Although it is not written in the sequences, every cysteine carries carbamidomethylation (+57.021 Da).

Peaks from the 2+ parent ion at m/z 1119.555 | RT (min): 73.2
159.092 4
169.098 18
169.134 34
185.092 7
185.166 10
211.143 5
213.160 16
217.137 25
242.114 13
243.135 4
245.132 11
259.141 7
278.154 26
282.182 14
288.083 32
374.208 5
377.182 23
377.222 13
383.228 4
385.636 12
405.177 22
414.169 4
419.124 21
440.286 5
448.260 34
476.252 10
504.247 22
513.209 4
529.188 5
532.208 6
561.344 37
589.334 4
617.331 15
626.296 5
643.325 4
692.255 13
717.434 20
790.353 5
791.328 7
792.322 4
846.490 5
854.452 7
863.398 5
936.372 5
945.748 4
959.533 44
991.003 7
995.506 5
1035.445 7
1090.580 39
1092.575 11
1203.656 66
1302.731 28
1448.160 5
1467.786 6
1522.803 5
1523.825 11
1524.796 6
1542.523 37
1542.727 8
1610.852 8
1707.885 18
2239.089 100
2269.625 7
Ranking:
1. LMN(deam)GDPSGYVLMNQGVIAVMK | 0.25
Assignments: 278.15 y2, 377.22 y3, 448.26 y4, 561.34 y5, 717.43 y7, 959.53 y9, 1090.58 y10, 1203.66 y11, 1302.73 y12, 1522.80 y14, 245.13 b2, 532.21 b5, 936.37 b9, 1035.45 b10, 217.14 a2, 242.11 int(PSG), 288.08 int(N(deam)GD), 405.18 int(PSGY), 419.12 int(MN(deam)GD), 504.25 int(PSGYV), 617.33 int(PSGYVL)

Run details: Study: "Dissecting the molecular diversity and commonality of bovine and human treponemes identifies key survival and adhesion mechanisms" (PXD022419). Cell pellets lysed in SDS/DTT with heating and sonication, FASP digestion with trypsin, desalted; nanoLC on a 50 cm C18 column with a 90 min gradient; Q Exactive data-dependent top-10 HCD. Sample conditions: organism: Treponema phagedenis; material: cell pellet. Protein cleavage by trypsin. Instrument: Q Exactive.